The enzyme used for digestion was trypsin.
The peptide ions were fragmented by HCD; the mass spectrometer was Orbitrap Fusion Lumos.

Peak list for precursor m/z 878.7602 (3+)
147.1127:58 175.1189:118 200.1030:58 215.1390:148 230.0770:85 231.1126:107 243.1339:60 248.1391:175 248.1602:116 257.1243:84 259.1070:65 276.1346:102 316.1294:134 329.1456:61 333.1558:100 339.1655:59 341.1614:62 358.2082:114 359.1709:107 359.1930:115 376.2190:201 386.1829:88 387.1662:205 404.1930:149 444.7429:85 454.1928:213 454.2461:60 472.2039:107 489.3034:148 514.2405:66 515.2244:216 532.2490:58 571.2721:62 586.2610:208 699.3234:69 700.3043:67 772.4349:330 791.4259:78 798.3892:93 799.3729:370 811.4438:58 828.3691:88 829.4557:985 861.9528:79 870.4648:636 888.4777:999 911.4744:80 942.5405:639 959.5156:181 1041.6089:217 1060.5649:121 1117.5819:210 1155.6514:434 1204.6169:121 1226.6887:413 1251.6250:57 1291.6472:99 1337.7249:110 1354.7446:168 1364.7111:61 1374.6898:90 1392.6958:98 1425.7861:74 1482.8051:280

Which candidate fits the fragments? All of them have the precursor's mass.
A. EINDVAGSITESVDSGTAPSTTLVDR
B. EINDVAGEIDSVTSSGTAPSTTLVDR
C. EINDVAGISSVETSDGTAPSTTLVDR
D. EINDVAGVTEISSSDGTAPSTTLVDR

B (EINDVAGEIDSVTSSGTAPSTTLVDR). b and y ions that find a matching peak: 12 for A, 14 for B, 11 for C and 12 for D.

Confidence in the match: secure
Fragment annotation:
175.1189 → y1
791.4259 → y7
888.4777 → y8
444.7429 → y8²⁺
959.5156 → y9
1060.5649 → y10
1117.5819 → y11
1204.6169 → y12
1291.6472 → y13
1392.6958 → y14
243.1339 → b2
472.2039 → b4
571.2721 → b5
828.3691 → b8
870.4648 → y8-H2O
1374.6898 → y14-H2O
339.1655 → b3-H2O
454.1928 → b4-H2O
215.1390 → a2
329.1456 → int NDV
Probably co-isolated: QFGAQANVIGPWIQTK (2+), giving y1 147.1127, y2 248.1602, b2 276.1346, b3 333.1558, y3 376.2190, b4 404.1930, y4 489.3034, b5 532.2490, y6 772.4349, y7 829.4557, y8 942.5405, y9 1041.6089, y10 1155.6514, y11 1226.6887, y12 1354.7446, y13 1425.7861, y14 1482.8051